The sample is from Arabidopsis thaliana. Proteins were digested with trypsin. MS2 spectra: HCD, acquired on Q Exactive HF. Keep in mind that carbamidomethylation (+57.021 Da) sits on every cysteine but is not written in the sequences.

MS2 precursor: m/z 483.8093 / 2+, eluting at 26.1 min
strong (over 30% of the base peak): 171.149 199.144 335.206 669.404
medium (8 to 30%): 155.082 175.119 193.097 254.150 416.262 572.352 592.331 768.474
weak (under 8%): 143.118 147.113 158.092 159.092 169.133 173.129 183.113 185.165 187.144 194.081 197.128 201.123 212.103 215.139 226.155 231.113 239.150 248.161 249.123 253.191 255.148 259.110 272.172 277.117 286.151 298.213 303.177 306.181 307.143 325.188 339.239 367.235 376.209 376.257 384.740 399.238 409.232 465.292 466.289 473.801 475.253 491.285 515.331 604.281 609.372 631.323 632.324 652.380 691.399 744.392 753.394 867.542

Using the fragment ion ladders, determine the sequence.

Precursor record: m/z 483.8093 | charge 2+ | neutral mass 965.604 Da.

In the y series, reading runs from the C-terminus and begins at water plus a proton (19.018):
y1 175.119: +156.101 = R
y(n) 303.177: +128.058 = a mass that would fit Q, or A + G
y(n) 416.262: +113.085 = L/I
y(n) 515.331: +99.069 = V
y(n) 572.352: +57.021 = G
y(n) 669.404: +97.052 = P
y(n) 768.474: +99.070 = V
y(n) 867.542: +99.068 = V
Step from the final y ion to the whole peptide (MH+): 99.07 = V

b series, N-terminal residue first, counted from a proton (1.007):
b2 199.144: +198.137 = possibly V + V
b3 298.213: +99.069 = V

Combined: VVVPGVL{128.058}R. These steps give only the mass of each gap. Any L could be I.

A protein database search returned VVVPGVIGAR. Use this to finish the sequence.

128.058: GA, 128.059 by calculation
Whole peptide: calculated 965.602 Da, measured 965.604.

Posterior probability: 99%
Interpreted peaks:
ion	m/z
int PG	155.082
y1-NH3	158.092
int VP-CO	169.133
a2	171.149
y1	175.119
int VP	197.128
b2	199.144
int VPG	254.150
y3-NH3	286.151
b3	298.213
y3	303.177
y7^2	335.206
int PGVI	367.235
y8^2	384.740
y4-NH3	399.238
y4	416.262
y5	515.331
y6	572.352
y7-NH3	652.380
y7	669.404
y8	768.474
y9	867.542